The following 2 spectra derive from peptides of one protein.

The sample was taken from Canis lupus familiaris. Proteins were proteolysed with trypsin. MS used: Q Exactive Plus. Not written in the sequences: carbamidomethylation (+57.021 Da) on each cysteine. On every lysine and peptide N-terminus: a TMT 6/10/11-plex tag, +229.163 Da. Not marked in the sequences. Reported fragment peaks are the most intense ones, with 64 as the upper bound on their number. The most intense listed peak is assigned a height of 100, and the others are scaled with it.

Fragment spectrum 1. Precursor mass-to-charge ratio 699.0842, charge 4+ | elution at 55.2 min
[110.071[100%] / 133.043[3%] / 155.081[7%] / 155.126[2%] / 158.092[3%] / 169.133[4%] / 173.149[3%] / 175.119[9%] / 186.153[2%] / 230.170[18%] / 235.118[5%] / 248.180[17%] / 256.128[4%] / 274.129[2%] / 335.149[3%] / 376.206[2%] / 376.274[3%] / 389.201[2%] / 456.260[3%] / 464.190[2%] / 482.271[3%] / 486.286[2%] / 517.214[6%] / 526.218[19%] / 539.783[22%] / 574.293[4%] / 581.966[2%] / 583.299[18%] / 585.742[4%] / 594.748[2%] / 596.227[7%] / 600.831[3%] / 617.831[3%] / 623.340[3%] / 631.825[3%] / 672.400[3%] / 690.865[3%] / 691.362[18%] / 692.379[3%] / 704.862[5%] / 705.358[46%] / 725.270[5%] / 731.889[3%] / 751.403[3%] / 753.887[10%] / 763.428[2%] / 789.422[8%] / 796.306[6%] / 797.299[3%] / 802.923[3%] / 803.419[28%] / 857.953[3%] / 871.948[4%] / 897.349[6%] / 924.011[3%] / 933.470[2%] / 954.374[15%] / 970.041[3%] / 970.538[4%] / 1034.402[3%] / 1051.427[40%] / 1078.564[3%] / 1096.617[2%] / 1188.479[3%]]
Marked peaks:
- imm. H, 110.071
- imm. C(cam), 133.043
- int PG, 155.081
- y1-17, 158.092
- y1, 175.119
- cleaved tag, 230.170
- int HP, 235.118
- int PGT, 256.128
- b4^2+, 482.271
- y9-18^2+, 517.214
- y9^2+, 526.218
- b5^2+, 539.783
- b6-18^2+, 574.293
- b6^2+, 583.299
- y10-18^2+, 585.742
- y10^2+, 594.748
- y4, 596.227
- b7^2+, 631.825
- b8^2+, 705.358
- y5, 725.270
- b9^2+, 753.887
- y6, 796.306
- b10^2+, 803.419
- b11^2+, 871.948
- y7, 897.349
- y8, 954.374
- y9-17, 1034.402
- y9, 1051.427
- b5, 1078.564
- y10, 1188.479
Match: SCEKDSPFPVHPGTAECCTR
Certainty: 0.99

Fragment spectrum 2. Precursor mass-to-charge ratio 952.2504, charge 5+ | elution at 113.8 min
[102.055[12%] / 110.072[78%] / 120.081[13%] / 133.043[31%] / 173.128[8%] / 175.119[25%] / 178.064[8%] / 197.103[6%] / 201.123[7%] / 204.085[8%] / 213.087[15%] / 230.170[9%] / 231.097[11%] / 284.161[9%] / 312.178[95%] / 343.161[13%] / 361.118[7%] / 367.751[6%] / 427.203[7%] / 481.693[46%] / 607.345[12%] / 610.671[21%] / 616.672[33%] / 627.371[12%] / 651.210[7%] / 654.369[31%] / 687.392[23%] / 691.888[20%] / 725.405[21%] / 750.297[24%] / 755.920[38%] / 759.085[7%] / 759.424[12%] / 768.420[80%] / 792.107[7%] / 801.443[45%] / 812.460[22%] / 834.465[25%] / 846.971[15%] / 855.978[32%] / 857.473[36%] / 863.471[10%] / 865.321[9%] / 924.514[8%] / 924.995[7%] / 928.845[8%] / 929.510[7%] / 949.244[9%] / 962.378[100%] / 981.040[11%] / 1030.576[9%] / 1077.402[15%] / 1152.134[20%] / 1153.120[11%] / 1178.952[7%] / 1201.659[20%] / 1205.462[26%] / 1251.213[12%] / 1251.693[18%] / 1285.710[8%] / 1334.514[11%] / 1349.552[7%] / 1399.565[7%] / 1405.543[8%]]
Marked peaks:
- imm. E, 102.055
- imm. H, 110.072
- imm. F, 120.081
- imm. C(cam), 133.043
- int IS-28, 173.128
- y1, 175.119
- int IS, 201.123
- int DP, 213.087
- cleaved tag, 230.170
- int TE, 231.097
- y2, 312.178
- int VNE, 343.161
- int CAE, 361.118
- b2^2+, 367.751
- y3, 427.203
- y7^2+, 481.693
- b12^3+, 616.672
- b7^2+, 627.371
- int PDCYD, 651.210
- b13^3+, 654.369
- b14^3+, 687.392
- b8^2+, 691.888
- b15^3+, 725.405
- y5, 750.297
- b9^2+, 755.920
- b16^3+, 768.420
- b17^3+, 801.443
- b10^2+, 812.460
- b18^3+, 834.465
- b11-18^2+, 846.971
- b11^2+, 855.978
- b19^3+, 863.471
- y6, 865.321
- b12^2+, 924.514
- y7, 962.378
- b13^2+, 981.040
- b14^2+, 1030.576
- y8, 1077.402
- b16^2+, 1152.134
- b17^2+, 1201.659
- y10, 1205.462
- b19-18^2+, 1285.710
- y11, 1334.514
- y23^2+, 1349.552
- y12, 1405.543
Match: KFPSSTFEQISHLVNEVVSLTETCCAEGADPDCYDHR
Certainty: 0.99

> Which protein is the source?
Vitamin D-binding protein (GC, A0A8P0TJY2).

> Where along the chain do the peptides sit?
KFPSSTFEQISHLVNEVVSLTETCCAEGADPDCYDHR (68-104), SCEKDSPFPVHPGTAECCTR (112-131).

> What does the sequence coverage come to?
Of the 491 residues in the protein, the peptides cover 57, or 12%.